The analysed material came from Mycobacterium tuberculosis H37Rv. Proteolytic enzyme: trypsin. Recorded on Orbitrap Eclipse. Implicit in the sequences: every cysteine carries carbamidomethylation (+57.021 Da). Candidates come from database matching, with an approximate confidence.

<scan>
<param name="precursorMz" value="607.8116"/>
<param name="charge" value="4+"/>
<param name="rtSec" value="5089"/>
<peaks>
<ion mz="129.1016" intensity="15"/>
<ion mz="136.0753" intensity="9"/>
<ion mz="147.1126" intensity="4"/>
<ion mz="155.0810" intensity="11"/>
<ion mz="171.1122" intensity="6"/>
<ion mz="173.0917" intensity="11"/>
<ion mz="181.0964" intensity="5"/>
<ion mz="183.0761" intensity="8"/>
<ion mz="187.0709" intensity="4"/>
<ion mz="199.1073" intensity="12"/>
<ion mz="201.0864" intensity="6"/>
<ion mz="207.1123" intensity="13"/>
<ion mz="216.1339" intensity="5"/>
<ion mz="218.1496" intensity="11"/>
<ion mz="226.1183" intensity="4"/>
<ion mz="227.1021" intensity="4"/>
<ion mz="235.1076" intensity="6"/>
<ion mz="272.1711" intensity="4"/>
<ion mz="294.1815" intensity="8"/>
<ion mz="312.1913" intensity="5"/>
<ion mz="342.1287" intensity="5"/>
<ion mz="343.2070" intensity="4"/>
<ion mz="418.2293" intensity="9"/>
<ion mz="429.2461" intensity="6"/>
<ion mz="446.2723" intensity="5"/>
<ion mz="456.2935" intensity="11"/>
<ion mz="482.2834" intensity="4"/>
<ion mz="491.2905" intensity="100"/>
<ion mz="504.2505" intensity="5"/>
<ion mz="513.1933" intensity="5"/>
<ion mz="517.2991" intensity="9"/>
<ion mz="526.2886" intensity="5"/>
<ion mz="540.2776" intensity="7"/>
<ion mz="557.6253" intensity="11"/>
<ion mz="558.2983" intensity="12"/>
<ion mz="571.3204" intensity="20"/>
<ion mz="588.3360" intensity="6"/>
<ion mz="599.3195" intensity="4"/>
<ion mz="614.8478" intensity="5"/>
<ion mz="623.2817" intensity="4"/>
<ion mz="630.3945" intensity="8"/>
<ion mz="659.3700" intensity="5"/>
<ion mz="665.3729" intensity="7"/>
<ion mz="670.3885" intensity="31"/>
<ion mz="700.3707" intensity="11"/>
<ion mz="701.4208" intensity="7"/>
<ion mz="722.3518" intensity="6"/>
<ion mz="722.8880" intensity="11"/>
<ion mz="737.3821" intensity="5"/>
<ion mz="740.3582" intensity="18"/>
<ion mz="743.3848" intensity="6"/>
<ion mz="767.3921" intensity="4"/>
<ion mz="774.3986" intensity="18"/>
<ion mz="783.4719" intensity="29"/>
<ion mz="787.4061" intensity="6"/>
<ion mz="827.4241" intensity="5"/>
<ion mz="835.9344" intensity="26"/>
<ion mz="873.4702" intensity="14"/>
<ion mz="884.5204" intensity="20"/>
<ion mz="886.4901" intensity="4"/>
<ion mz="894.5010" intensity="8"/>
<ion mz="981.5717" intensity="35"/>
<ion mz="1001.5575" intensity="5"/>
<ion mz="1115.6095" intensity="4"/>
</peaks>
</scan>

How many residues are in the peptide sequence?
It has 24 residues.

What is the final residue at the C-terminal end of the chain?
Lysine (K).

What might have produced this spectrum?
EAEGGSKVPEDTLNKVDAAVAEAK
Confidence: firm
Other candidates: none found

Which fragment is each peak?
- 835.93: y16(2+)
- 740.36: b8-H2O
- 774.40: y8
- 129.10: y1-H2O
- 873.47: y9
- 557.63: y16(3+)
- 700.37: y21(3+)
- 173.09: a2
- 218.15: y2
- 722.89: y14(2+)
- 418.23: y4
- 517.30: y5
- 183.08: b2-H2O
- 665.37: y13(2+)
- 743.38: y22(3+)
- 787.41: y15(2+)
- 201.09: b2
- 588.34: y6
- 614.85: y12(2+)
- 659.37: y7
- 827.42: y16-NH3(2+)
- 342.13: internal PED
- 513.19: b6-H2O
- 1001.56: y10
- 1115.61: y11
- 147.11: y1
Probably co-isolated: YAPTIVDLAPR, 2+, precursor 608.34. Ions: b2 235.11, y2 272.17, y3 343.21, y4 456.29, y5 571.32, y6 670.39, y7 783.47, y8 884.52, y9 981.57